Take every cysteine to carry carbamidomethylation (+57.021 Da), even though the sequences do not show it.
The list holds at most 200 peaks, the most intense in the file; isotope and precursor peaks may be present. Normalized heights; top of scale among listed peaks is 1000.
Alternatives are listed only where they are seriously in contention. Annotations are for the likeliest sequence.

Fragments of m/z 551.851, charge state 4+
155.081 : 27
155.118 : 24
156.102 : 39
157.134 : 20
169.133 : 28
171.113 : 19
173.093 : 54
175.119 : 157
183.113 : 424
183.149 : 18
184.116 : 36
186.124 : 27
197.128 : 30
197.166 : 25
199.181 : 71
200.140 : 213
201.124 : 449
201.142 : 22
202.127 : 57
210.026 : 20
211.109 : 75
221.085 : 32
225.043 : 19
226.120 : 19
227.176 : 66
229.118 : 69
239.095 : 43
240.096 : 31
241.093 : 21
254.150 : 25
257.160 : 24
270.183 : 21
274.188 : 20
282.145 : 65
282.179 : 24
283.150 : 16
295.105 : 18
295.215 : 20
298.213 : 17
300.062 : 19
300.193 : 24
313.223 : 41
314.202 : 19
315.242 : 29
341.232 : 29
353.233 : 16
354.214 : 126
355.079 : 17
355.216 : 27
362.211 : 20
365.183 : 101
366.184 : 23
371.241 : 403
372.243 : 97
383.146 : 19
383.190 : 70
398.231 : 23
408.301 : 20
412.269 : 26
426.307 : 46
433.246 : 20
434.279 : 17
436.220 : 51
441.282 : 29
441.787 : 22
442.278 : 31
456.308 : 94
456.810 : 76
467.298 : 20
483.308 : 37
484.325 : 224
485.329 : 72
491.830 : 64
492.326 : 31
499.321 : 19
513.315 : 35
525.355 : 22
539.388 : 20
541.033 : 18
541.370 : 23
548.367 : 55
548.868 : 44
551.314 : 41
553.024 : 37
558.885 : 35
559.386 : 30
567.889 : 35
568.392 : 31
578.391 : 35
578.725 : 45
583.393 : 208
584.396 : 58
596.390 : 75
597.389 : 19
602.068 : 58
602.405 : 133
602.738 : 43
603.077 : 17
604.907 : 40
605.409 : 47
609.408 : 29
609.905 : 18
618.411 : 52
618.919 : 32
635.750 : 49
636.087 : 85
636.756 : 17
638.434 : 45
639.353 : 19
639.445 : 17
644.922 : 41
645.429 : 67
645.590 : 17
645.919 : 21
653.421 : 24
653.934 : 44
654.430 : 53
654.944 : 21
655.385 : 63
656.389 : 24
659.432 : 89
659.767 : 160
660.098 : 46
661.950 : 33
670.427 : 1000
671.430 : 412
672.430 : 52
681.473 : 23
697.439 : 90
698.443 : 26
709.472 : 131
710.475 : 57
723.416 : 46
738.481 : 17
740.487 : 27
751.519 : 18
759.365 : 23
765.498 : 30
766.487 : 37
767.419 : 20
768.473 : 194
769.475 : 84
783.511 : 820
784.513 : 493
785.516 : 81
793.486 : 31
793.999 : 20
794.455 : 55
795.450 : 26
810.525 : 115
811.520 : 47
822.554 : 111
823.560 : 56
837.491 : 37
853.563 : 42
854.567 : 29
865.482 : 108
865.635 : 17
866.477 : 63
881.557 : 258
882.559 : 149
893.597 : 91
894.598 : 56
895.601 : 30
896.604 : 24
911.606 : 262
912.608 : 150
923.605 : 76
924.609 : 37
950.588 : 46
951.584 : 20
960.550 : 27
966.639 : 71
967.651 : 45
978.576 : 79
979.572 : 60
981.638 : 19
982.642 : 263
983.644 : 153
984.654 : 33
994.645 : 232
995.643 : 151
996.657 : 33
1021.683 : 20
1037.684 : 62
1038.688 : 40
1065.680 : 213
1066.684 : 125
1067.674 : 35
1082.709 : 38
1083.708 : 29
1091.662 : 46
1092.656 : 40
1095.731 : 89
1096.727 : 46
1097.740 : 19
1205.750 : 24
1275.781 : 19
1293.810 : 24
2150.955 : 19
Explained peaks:
internal AT-18: 155.081
internal PV-28: 169.133
internal VA: 171.113
internal AT: 173.093
y1: 175.119
y3(2+): 186.124
internal PV: 197.128
internal II-28: 199.181
internal AK: 200.140
a2: 201.124
internal AK isotope: 201.142
a2 isotope: 202.127
b2-18: 211.109
internal II: 227.176
b2: 229.118
y2-17: 257.160
y2: 274.188
b3-18: 282.145
internal LSV-18: 282.179
b3-18 isotope: 283.150
internal AII: 298.213
internal LSV: 300.193
internal IAK: 313.223
internal AIR: 341.232
y3-18: 353.233
y3-17: 354.214
y3-17 isotope: 355.216
b7-18(2+): 362.211
y3: 371.241
y3 isotope: 372.243
b4-18: 383.190
internal AIRA: 412.269
internal IIAK: 426.307
b9-18(2+): 433.246
internal TAIR: 442.278
y8(2+): 456.308
y8(2+) isotope: 456.810
y4-17: 467.298
y9-17(2+): 483.308
y4: 484.325
y4 isotope: 485.329
y9(2+): 491.830
y10(2+): 548.367
y10(2+) isotope: 548.868
y16(3+): 578.391
y16(3+) isotope: 578.725
y5: 583.393
y5 isotope: 584.396
y11-17(2+): 596.390
y17(3+): 602.068
y11(2+): 604.907
y11(2+) isotope: 605.409
y18(3+): 635.750
y18(3+) isotope: 636.087
y19(3+): 659.432
y19(3+) isotope: 659.767
y19(3+) 2nd isotope: 660.098
y6: 670.427
y6 isotope: 671.430
y6 2nd isotope: 672.430
b7-18: 723.416
y7-18: 765.498
y7-17: 766.487
y7: 783.511
y7 isotope: 784.513
y7 2nd isotope: 785.516
b8-18: 794.455
b9-18: 865.482
y8-18: 893.597
y8-18 isotope: 894.598
y8-18 2nd isotope: 895.601
y8-18 3rd isotope: 896.604
y8: 911.606
y8 isotope: 912.608
b10-18: 978.576
b10-18 isotope: 979.572
y9: 982.642
y9 isotope: 983.644
y9 2nd isotope: 984.654
b11-18: 1091.662
b11-18 isotope: 1092.656
y10: 1095.731
y10 isotope: 1096.727
y10 2nd isotope: 1097.740
b13-18: 1275.781
Best hit: EVATAIRAAIIIAKLSVIPVR (confidence 0.99)
Chemical formula: C101H182N28O26 | Calculated monoisotopic mass: 2203.3780 Da | Backbone bonds with an ion: 15 of 20 | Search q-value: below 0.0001 | From protein: Small ribosomal subunit protein uS5 (FUG_LOCUS289739, A0A2H3FY04) | Protein positions: 124-144 | Taxon: Gibberella zeae | Measured neutral mass: 2203.375 Da | Residues the ladder does not order: E1-V2, I6-I10

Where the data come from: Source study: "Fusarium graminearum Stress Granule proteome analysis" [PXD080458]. The biological material was derived from Fusarium graminearum. The protease here was trypsin. Which instrument? Q Exactive.